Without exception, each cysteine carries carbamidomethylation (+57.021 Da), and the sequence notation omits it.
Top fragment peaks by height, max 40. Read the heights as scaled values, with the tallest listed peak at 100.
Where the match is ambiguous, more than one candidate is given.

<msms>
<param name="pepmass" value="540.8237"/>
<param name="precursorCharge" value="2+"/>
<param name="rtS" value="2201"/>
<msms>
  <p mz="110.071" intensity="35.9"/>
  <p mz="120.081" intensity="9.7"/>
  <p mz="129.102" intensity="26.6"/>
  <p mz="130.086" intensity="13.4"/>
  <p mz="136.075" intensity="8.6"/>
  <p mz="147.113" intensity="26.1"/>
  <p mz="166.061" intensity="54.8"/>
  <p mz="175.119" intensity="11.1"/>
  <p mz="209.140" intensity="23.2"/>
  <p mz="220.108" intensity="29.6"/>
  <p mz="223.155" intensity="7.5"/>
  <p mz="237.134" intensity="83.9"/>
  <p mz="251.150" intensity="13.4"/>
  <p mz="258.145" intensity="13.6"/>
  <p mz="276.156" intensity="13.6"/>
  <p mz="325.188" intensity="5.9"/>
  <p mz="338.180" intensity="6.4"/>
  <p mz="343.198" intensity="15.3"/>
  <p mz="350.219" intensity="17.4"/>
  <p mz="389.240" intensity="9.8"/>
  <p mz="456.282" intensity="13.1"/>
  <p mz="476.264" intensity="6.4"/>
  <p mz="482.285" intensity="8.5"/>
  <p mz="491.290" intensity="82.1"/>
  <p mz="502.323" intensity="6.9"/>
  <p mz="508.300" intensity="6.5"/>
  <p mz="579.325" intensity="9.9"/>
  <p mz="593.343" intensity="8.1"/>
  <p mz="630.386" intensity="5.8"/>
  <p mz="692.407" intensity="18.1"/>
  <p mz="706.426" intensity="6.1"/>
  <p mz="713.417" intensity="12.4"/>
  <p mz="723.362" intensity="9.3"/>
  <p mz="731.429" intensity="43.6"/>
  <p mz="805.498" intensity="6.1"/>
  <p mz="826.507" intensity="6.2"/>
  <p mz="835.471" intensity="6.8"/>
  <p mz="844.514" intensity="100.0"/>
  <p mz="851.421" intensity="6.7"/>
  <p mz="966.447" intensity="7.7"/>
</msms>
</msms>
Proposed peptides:
- VHLTQLLEK (99%)
Precursor error: -1.0 ppm; Explained intensity: 78%; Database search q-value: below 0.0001
Fragment assignments: imm. H (110.071), y(1)-H2O (129.102), y(1)-NH3 (130.086), y(1) (147.113), a(2) (209.140), int HL-CO (223.155), b(2) (237.134), int HL (251.150), y(2)-H2O (258.145), y(2) (276.156), int LTQ-H2O (325.188), int LTQ (343.198), b(3) (350.219), y(3) (389.240), int LTQL (456.282), y(8)-H2O 2+ (482.285), y(8) 2+ (491.290), y(4) (502.323), b(5) (579.325), y(5) (630.386), b(6) (692.407), y(6)-H2O (713.417), y(6) (731.429), b(7) (805.498), y(7)-H2O (826.507), y(7) (844.514)

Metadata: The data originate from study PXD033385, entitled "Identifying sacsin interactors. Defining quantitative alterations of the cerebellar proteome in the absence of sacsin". The study's record names Homo sapiens and Mus musculus. Recorded for this sample: strain: C57BL/6; material: cerebellum; genotype: Sacs knockout; extract: whole tissue lysate (8 M urea); method: Orbitrap Exploris 480. Enzyme used for proteolysis: trypsin. Fragmentation by HCD.